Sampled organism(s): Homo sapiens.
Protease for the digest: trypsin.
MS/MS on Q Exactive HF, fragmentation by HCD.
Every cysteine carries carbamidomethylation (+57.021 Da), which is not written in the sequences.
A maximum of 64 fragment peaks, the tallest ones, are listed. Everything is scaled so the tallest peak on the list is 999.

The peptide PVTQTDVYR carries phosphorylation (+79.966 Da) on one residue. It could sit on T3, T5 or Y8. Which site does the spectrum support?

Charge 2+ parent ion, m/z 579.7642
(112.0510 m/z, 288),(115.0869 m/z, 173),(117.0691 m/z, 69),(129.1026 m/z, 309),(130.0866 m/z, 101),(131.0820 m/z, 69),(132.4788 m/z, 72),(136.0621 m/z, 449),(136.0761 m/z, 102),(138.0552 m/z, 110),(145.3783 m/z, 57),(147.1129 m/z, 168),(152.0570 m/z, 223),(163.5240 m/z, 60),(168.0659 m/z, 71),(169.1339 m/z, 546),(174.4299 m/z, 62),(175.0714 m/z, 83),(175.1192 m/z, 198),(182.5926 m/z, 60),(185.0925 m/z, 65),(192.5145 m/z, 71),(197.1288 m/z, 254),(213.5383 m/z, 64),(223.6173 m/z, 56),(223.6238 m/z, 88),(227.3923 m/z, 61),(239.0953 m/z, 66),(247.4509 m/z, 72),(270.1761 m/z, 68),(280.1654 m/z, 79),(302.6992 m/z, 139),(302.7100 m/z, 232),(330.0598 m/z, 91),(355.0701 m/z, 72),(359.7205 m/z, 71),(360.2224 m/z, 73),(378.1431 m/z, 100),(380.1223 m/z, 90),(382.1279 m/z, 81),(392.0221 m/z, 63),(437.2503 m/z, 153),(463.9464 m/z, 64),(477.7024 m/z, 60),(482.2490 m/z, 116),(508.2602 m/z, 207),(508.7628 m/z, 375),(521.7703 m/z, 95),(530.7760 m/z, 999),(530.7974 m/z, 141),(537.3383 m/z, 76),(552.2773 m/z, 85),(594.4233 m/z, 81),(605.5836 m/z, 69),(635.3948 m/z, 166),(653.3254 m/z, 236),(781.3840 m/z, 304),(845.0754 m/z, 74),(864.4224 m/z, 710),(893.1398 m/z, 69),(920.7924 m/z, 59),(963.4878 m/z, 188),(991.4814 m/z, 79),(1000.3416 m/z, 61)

The position is T3, as in PVT[+79.9663]QTDVYR. T3 fits b3+ at 378.1431, y5+ at 653.3254 and y6+ at 781.3840; the alternative, T5, fails to. Checked against y3+ at 437.2503, y5+ at 653.3254 and y6+ at 781.3840: T3 fits, no fit for Y8.

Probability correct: 0.99
What each peak is: 175.1192: y1+, 437.2503: y3+, 552.2773: y4+, 653.3254: y5+, 781.3840: y6+, 197.1288: b2+, 378.1431: b3+, 864.4224: y7-H3PO4+, 963.4878: y8-H3PO4+, 482.2490: y8-H3PO4++, 280.1654: b3-H3PO4+, 169.1339: a2+, 530.7760: precursor-H3PO4++, 136.0761: imm(Y)